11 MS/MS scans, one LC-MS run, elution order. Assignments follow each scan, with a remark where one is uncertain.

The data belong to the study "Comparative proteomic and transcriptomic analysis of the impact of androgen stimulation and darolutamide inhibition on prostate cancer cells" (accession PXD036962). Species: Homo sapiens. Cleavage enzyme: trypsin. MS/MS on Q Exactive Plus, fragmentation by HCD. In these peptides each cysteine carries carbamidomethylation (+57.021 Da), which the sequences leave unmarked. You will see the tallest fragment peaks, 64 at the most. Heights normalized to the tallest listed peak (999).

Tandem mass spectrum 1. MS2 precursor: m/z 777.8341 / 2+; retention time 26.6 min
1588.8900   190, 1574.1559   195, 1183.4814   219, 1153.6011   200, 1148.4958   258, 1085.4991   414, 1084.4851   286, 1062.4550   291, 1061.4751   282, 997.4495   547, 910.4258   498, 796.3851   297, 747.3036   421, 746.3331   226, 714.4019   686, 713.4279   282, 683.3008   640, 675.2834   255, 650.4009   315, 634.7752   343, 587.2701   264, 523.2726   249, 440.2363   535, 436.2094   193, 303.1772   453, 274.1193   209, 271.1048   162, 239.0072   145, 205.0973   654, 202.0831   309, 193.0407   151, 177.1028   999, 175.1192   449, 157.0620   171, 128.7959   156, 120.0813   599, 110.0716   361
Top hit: GFSNSSNLCM(+15.99)HQR isolated at M+1 - 99%
Modifications: oxidation on M10; Calculated mass: 1552.6511 Da; Explained intensity: 58%; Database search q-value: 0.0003; Protein match: Zinc finger protein 664 (ZNF664, Q8N3J9); Protein's organism: Homo sapiens
Interpreted peaks:
175.1192,y1
303.1772,y2
440.2363,y3
587.2701,y4
747.3036,y5
1148.4958,y9
675.2834,y11^2
205.0973,b2
523.2726,y4-CH4SO
683.3008,y5-CH4SO
796.3851,y6-CH4SO
910.4258,y7-CH4SO
274.1193,b3-H2O
177.1028,a2
202.0831,int SN
110.0716,imm. H
120.0813,imm. F

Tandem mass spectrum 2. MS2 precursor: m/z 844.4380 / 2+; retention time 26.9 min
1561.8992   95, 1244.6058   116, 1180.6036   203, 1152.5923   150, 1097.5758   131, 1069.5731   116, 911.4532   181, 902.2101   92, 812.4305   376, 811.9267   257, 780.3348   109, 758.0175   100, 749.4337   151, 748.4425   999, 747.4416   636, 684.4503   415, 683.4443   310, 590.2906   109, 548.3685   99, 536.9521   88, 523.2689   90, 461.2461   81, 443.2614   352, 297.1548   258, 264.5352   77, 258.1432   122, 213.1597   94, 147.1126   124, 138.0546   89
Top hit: RPASGQNSISVM(+15.99)PAQK isolated at M+1 - 90%
Modifications: oxidation on M12; Calculated mass: 1685.8519 Da; Explained intensity: 24%; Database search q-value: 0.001; Protein match: Serine/threonine-protein kinase Nek1 (NEK1, Q96PY6); Protein's organism: Homo sapiens
Interpreted peaks:
147.1126,y1
443.2614,y4
590.2906,y5
911.4532,b9
1097.5758,b11
1244.6058,b12
258.1432,y2-NH3
1180.6036,b12-CH4SO
1069.5731,a11

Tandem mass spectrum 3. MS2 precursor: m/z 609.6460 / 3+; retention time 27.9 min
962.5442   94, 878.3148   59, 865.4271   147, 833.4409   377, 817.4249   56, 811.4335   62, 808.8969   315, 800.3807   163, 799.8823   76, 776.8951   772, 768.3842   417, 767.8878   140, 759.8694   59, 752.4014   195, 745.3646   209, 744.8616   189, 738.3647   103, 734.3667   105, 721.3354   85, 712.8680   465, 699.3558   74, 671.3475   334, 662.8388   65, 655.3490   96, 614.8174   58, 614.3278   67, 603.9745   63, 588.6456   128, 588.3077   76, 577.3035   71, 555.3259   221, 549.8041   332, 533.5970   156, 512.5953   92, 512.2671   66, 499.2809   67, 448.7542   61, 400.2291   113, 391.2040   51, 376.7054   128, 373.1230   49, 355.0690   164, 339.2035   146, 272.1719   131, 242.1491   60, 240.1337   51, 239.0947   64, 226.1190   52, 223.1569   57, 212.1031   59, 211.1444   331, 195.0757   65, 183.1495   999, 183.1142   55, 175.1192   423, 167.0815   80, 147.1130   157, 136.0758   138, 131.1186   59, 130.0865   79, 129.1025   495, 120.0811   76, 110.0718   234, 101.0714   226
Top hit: PLQM(+15.99)NETTANRPSPVR - 99%
Modifications: oxidation on M4; Calculated mass: 1825.9105 Da; Explained intensity: 54%; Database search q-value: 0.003; Protein match: Histone-lysine N-methyltransferase 2C (KMT2C, Q8NEZ4); Protein's organism: Homo sapiens
Interpreted peaks:
175.1192,y1
555.3259,y5
448.7542,y8^2
499.2809,y9^2
549.8041,y10^2
614.3278,y11^2
671.3475,y12^2
744.8616,y13^2
808.8969,y14^2
211.1444,b2
339.2035,b3
662.8388,y12-NH3^2
712.8680,y13-CH4SO^2
776.8951,y14-CH4SO^2
799.8823,y14-H2O^2
800.3807,y14-NH3^2
183.1495,a2
588.3077,precursor-CH4SO^3
603.9745,precursor-NH3^3
101.0714,imm. Q
588.6456,precursor-CH4SO^3 iso1
745.3646,y13^2 iso1

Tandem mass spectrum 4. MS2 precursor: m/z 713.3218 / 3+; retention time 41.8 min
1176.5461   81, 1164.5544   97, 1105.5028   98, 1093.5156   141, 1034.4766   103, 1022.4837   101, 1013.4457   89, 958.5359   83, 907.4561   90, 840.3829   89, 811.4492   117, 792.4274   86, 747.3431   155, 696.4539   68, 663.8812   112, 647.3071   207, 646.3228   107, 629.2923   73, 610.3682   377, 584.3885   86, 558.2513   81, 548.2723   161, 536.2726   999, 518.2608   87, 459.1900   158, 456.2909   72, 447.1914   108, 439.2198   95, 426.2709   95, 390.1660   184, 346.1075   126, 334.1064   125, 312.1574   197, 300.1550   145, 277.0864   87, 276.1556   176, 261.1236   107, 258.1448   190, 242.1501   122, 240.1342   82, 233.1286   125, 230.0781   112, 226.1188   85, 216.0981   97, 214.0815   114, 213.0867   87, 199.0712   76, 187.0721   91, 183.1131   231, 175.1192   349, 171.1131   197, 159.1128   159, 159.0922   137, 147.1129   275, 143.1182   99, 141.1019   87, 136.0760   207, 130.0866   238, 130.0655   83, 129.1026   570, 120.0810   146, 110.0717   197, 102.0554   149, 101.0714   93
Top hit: no peptide assigned

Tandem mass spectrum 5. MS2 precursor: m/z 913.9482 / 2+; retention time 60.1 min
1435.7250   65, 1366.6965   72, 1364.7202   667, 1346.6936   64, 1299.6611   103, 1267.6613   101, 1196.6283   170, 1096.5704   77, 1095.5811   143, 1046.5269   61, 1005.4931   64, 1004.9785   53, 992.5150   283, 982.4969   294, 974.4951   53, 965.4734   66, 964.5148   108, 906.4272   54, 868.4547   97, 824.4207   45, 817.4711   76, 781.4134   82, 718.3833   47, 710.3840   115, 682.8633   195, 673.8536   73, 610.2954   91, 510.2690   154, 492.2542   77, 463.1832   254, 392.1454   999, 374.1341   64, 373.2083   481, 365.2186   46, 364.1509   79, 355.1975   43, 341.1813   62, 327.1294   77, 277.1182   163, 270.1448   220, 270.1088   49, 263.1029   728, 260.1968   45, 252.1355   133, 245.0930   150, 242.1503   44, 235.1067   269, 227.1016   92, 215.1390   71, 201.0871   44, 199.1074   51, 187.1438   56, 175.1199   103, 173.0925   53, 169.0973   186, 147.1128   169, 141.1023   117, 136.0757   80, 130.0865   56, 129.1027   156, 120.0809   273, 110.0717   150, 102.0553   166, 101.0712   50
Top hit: (+27.99)-SFEAPATINSASLHPEK - 80%; S(+27.99)FEAPATINSASLHPEK - 10%
Too few site-determining ions to place the modification firmly.
Protein match: Serine-threonine kinase receptor-associated protein (STRAP, Q9Y3F4); Protein's organism: Homo sapiens
Interpreted peaks (best match):
147.1128,y1
373.2083,y3
510.2690,y4
710.3840,y6
868.4547,y8
982.4969,y9
1095.5811,y10
1196.6283,y11
1267.6613,y12
1364.7202,y13
682.8633,y13^2
718.3833,y14^2
263.1029,b2
392.1454,b3
463.1832,b4
129.1027,y1-H2O
130.0865,y1-NH3
355.1975,y3-H2O
492.2542,y4-H2O
965.4734,y9-NH3
673.8536,y13-H2O^2
245.0930,b2-H2O
374.1341,b3-H2O
235.1067,a2
364.1509,a3
141.1023,int AP-CO
169.0973,int AP
173.0925,int AT
187.1438,int TI-CO
199.1074,int PE-CO
201.0871,int EA
215.1390,int TI
227.1016,int PE
252.1355,int PAT-H2O
270.1448,int PAT
277.1182,int FE
341.1813,int APAT
102.0553,imm. E
110.0717,imm. H
120.0809,imm. F

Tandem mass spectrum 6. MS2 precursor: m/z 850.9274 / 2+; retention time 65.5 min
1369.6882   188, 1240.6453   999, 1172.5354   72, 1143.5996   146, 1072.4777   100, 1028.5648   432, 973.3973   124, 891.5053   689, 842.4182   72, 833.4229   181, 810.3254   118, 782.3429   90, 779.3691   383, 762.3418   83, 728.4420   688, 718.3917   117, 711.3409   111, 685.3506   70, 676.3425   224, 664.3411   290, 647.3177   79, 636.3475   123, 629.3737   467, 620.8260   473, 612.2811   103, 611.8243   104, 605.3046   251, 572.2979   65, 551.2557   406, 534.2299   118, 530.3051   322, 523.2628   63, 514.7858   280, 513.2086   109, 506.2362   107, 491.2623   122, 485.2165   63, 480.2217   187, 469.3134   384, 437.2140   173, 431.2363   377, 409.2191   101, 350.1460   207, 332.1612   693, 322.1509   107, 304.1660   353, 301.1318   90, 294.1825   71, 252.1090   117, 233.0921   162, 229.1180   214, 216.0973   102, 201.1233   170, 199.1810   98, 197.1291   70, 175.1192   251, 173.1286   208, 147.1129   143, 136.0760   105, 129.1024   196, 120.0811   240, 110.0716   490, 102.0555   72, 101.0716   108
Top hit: (+27.99)-GFVEPDHYVVVGAQR - 75%
Interpreted peaks:
175.1192,y1
431.2363,y4
530.3051,y5
629.3737,y6
728.4420,y7
891.5053,y8
1028.5648,y9
514.7858,y9^2
1143.5996,y10
572.2979,y10^2
1240.6453,y11
620.8260,y11^2
1369.6882,y12
685.3506,y12^2
233.0921,b2
332.1612,b3
973.3973,b8
1072.4777,b9
611.8243,y11-H2O^2
676.3425,y12-H2O^2
304.1660,a3
842.4182,precursor-NH3^2
201.1233,int VE-CO
229.1180,int VE
301.1318,int HY
350.1460,int PDH
513.2086,int PDHY
612.2811,int PDHYV
101.0716,imm. Q
102.0555,imm. E
110.0716,imm. H
120.0811,imm. F
136.0760,imm. Y

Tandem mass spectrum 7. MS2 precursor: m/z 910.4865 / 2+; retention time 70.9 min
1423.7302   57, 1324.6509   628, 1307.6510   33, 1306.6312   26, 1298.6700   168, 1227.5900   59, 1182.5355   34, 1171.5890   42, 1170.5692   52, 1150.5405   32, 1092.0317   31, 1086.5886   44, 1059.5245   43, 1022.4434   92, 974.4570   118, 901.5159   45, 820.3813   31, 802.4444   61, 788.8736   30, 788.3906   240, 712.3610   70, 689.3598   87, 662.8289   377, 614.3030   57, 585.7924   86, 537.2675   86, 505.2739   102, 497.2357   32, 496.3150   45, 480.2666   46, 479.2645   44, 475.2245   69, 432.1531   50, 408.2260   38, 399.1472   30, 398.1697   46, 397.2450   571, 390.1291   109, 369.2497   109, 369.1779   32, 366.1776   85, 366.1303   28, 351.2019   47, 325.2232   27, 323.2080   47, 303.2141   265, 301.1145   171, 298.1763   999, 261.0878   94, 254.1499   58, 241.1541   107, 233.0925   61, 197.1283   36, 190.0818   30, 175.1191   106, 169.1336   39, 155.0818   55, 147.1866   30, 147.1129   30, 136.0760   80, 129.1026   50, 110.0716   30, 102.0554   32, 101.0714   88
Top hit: (+27.99)-LVGVVPGPVGEPADSDKR - 90%
Modifications: formylation on the N-terminus; Calculated mass: 1818.9476 Da; Explained intensity: 68%; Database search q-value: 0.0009; Protein match: Probable cysteine--tRNA ligase, mitochondrial (CARS2, Q9HA77); Protein's organism: Homo sapiens
Interpreted peaks:
175.1191,y1
303.2141,y2
505.2739,y4
788.3906,y7
974.4570,y9
537.2675,y10^2
1170.5692,y11
585.7924,y11^2
1227.5900,y12
614.3030,y12^2
1324.6509,y13
662.8289,y13^2
1423.7302,y14
712.3610,y14^2
241.1541,b2
298.1763,b3
397.2450,b4
496.3150,b5
1306.6312,y13-H2O
369.2497,a4
155.0818,int PG
169.1336,int VP-CO
197.1283,int VP
254.1499,int VPG
351.2019,int VPGP
408.2260,int PGPVG
102.0554,imm. E

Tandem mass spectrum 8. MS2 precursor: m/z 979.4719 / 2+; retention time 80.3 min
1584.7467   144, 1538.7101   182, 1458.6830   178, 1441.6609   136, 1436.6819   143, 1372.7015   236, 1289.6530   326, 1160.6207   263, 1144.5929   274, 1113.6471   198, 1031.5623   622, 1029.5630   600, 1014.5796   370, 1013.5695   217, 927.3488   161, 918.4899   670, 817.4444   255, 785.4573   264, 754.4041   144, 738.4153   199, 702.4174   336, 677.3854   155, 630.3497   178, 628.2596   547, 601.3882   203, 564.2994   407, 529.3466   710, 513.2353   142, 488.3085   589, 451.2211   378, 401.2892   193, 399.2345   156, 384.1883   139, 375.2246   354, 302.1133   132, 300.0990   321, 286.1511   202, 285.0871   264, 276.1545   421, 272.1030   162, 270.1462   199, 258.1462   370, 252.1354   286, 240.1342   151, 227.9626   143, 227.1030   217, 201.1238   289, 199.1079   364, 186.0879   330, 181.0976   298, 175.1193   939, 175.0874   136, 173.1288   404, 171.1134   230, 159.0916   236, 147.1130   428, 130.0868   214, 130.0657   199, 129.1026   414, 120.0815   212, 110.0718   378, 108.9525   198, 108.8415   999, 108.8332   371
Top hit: GQSTFM(+15.99)EELTDTAEIIR isolated at M+1 - 99%
Modifications: oxidation on M6; Calculated mass: 1955.9146 Da; Explained intensity: 23%; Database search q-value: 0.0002; Protein match: DNA mismatch repair protein Msh3 (MSH3, P20585); Protein's organism: Homo sapiens
Interpreted peaks:
175.1193,y1
401.2892,y3
702.4174,y6
817.4444,y7
918.4899,y8
1160.6207,y10
1289.6530,y11
1436.6819,y12
186.0879,b2
1013.5695,y9-H2O
1372.7015,y12-CH4SO
120.0815,imm. F
1014.5796,y9-H2O iso1

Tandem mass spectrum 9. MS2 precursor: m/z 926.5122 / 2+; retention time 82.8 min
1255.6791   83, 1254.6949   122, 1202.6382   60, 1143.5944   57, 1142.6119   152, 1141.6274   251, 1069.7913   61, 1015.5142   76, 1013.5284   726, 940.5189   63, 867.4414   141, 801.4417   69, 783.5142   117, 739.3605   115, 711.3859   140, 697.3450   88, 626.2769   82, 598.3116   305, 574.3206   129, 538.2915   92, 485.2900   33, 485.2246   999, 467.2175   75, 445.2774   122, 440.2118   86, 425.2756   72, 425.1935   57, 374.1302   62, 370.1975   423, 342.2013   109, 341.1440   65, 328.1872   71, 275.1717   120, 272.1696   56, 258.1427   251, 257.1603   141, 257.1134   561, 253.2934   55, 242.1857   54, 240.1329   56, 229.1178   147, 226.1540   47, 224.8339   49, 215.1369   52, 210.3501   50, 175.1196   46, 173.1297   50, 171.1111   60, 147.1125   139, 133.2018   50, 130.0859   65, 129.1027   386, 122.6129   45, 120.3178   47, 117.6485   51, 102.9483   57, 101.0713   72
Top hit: (+27.99)-EVIDLLKPDQVEGIQK - 90%
Modifications: formylation on the N-terminus; Calculated mass: 1850.9989 Da; Explained intensity: 74%; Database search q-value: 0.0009; Protein match: Kinectin (KTN1, Q86UP2); Protein's organism: Homo sapiens
Interpreted peaks:
147.1125,y1
275.1717,y2
445.2774,y4
574.3206,y5
801.4417,y7
1013.5284,y9
1141.6274,y10
1254.6949,y11
257.1134,b2
370.1975,b3
485.2246,b4
598.3116,b5
711.3859,b6
129.1027,y1-H2O
130.0859,y1-NH3
257.1603,y2-H2O
258.1427,y2-NH3
467.2175,b4-H2O
229.1178,a2
342.2013,a3
171.1111,int GI
226.1540,int KP
242.1857,int LK
328.1872,int VID
341.1440,int PDQ
440.2118,int PDQV
626.2769,int PDQVEG
101.0713,imm. Q

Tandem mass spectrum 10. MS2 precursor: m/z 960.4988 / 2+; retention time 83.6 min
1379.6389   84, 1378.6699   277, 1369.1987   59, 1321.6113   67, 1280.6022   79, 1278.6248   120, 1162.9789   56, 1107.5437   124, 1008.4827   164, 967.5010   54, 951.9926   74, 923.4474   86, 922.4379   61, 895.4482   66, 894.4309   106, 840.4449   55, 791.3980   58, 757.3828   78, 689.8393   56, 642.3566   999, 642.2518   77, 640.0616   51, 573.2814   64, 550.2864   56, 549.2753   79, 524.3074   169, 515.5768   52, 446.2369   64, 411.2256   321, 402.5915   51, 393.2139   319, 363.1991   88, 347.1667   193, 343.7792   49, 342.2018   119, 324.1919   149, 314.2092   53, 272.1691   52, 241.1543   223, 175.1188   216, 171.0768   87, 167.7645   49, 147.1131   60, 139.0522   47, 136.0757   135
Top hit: (+27.99)-LVTSIGDVVNHDPVVGDR - 85%
Modifications: formylation on the N-terminus; Calculated mass: 1918.9749 Da; Explained intensity: 60%; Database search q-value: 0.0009; Protein match: Glycogen phosphorylase, brain form (PYGB, P11216); Protein's organism: Homo sapiens
Interpreted peaks:
175.1188,y1
347.1667,y3
446.2369,y4
642.3566,y6
757.3828,y7
1008.4827,y9
1107.5437,y10
1378.6699,y13
689.8393,y13^2
241.1543,b2
342.2018,b3
1278.6248,b12
324.1919,b3-H2O
411.2256,b4-H2O
524.3074,b5-H2O
314.2092,a3

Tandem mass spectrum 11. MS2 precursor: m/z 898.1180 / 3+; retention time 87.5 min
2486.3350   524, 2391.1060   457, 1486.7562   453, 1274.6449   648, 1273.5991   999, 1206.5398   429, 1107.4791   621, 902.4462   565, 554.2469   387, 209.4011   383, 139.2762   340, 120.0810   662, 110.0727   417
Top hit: RDGFVM(+15.99)GEGAAVLVLEEYEHAVQR isolated at M+1 - 60%
Interpreted peaks:
902.4462,y7
1273.5991,y10
1107.4791,b11
554.2469,b11^2
1206.5398,b12
110.0727,imm. H
120.0810,imm. F